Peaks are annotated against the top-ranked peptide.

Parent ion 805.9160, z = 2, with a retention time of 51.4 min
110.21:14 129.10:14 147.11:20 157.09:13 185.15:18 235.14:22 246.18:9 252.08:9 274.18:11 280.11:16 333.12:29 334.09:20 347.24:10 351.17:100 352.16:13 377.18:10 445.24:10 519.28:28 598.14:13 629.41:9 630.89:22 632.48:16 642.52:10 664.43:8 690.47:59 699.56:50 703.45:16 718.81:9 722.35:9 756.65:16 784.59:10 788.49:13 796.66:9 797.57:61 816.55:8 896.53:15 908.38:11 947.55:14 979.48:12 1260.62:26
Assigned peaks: 351.17 is b3; 690.47 is y13-H2O^2+; 699.56 is y13^2+; 333.12 is b3-H2O; 519.28 is y5; 1260.62 is y12; 630.89 is y12^2+; 147.11 is y1; 703.45 is y7; 756.65 is y14^2+; 632.48 is y6; 129.10 is y1-H2O; 110.21 is immonium H; 947.55 is y9; 352.16 is b3 iso1; 979.48 is b9; 908.38 is b8; 347.24 is y3; 445.24 is y4-NH3; 246.18 is y2; 816.55 is y8; 664.43 is b6
Top candidate: VNHPSEMIAIGDTVK
ID confidence: very high, 99%
Bond coverage: 11 of 14 | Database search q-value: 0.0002 | Source protein: 30S ribosomal protein S1 (rpsA, A0A147J5T8) | Residues: 235-249 | Residues the ladder does not order: P4-E6, G11-D12

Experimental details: The study covers Rhizobium sp. Leaf68 and Sphingomonas sp. Leaf257. Proteolysis: trypsin. Acquisition: HCD on Orbitrap Fusion. Fragment masses are of low resolution, good to about 0.5 m/z.